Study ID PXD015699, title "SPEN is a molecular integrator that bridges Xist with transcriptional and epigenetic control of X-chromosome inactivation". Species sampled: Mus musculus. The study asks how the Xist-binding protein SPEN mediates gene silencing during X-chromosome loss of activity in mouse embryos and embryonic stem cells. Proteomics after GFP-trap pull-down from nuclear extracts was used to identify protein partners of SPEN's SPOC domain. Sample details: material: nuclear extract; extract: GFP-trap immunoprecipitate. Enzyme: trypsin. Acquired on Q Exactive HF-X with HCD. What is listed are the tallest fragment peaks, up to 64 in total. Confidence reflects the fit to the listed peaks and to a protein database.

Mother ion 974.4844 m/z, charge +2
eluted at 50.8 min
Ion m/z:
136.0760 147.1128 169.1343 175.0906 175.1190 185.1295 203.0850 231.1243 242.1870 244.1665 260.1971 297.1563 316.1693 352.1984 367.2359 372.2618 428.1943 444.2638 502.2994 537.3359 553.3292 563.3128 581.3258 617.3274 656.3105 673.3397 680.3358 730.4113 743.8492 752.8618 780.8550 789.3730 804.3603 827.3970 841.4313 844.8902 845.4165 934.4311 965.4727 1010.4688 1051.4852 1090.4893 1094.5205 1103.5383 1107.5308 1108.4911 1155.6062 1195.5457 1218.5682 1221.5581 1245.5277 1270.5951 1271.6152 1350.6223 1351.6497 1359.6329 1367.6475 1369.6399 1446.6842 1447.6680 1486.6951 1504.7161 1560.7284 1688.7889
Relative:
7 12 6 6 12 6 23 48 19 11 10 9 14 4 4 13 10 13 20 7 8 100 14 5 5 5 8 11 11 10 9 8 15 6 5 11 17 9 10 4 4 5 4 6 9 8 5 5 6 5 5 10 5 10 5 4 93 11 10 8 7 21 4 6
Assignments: y1 +K at 147.11, y2 +I at 260.20, y4 +NQ at 502.30, y5 +D at 617.33, y6 +L at 730.41, y9 +FDD at 1107.53, y10 +Y at 1270.60, y11 +P at 1367.65, y12 +H at 1504.72, y12++ at 752.86, b2 +MA at 203.09, b3 +L at 316.17, b4 +K at 444.26, b5 +H at 581.33, b7 +PY at 841.43, b9 +FD at 1103.54, b10 +D at 1218.57, b12 +LD at 1446.68, b13 +N at 1560.73, b13++ at 780.86, b14 +Q at 1688.79, b14++ at 844.89, y2-H2O at 242.19, y11-NH3 at 1350.62, y12-H2O at 1486.70, y12-H2O++ at 743.85, b5-H2O at 563.31, a2 at 175.09, a5 at 553.33, precursor-H2O++ at 965.47, int. AL at 185.13, imm Y at 136.08
Proposed sequence: MALKHPYFDDLDNQIK, probability 0.99
PTMs: none; Calculated monoisotopic mass: 1946.9560 Da; Mass error: -0.9 ppm; Intensity explained: 65%; Observed mass: 1946.954 Da